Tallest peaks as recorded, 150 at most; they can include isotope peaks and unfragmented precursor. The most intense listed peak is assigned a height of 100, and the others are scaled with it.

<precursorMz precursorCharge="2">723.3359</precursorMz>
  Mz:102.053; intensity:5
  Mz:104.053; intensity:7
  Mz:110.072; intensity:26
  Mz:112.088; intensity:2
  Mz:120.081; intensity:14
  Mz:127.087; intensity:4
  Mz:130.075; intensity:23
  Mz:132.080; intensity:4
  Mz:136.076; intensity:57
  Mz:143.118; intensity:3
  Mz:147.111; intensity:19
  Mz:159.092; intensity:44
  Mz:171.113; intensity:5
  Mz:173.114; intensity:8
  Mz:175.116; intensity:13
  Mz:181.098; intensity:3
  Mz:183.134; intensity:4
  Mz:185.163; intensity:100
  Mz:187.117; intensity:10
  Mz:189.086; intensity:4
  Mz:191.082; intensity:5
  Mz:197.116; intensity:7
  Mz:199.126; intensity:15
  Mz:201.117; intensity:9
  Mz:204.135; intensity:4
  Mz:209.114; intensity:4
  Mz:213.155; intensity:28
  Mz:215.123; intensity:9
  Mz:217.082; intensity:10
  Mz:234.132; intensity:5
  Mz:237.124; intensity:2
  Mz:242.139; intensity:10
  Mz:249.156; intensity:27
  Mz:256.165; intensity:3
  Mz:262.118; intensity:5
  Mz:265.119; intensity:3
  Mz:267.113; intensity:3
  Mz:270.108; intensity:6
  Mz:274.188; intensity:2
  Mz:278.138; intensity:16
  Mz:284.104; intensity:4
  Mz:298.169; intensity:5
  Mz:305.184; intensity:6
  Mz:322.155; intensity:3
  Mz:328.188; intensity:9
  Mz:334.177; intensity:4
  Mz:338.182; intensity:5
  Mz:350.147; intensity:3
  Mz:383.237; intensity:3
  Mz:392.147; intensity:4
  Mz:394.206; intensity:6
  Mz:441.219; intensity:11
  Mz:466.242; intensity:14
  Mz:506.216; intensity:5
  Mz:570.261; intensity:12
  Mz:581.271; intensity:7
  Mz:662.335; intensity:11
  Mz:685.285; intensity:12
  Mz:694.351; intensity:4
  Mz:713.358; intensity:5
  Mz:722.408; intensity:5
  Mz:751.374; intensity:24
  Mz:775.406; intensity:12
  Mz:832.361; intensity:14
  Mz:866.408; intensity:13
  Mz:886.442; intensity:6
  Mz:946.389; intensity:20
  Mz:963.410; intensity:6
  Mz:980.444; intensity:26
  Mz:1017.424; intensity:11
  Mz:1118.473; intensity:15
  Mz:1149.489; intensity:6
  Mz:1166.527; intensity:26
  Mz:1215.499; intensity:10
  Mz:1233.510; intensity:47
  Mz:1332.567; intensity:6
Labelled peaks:
| m/z | ion |
|---|---|
| 147.111 | y1 |
| 441.219 | y3 |
| 570.261 | y4 |
| 685.285 | y5 |
| 832.361 | y6 |
| 946.389 | y7 |
| 1017.424 | y8 |
| 1118.473 | y9 |
| 1233.510 | y10 |
| 1332.567 | y11 |
| 328.188 | b3 |
| 1215.499 | y10-H2O |
| 185.163 | a2 |
| 189.086 | internal DT-CO |
| 217.082 | internal DT |
| 262.118 | internal NF |
| 392.147 | internal FDE |
| 104.053 | imm M |
| 120.081 | imm F |
| 136.076 | imm Y |
ID: LVDTANFDEYMK (prob. 0.99)
Calculated monoisotopic mass: 1444.6544 Da | Error: +1.9 ppm | Matched intensity: 43% | Cleavages seen: 10 of 11 | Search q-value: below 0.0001 | From protein: Fatty acid binding protein 3 (FABP3, A0A8V0YHR7) | Organism: Gallus gallus | Neutral mass: 1444.657 Da | Order not shown by the fragments: Y10-M11

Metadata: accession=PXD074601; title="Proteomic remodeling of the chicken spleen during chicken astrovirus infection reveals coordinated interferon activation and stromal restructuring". The biological source of the sample is Gallus gallus. Experimental condition: strain: specific-pathogen-free White Leghorn; material: spleen; time: 4 days post-infection. Proteolysis was carried out with trypsin. Tandem mass spectra were obtained on Q Exactive.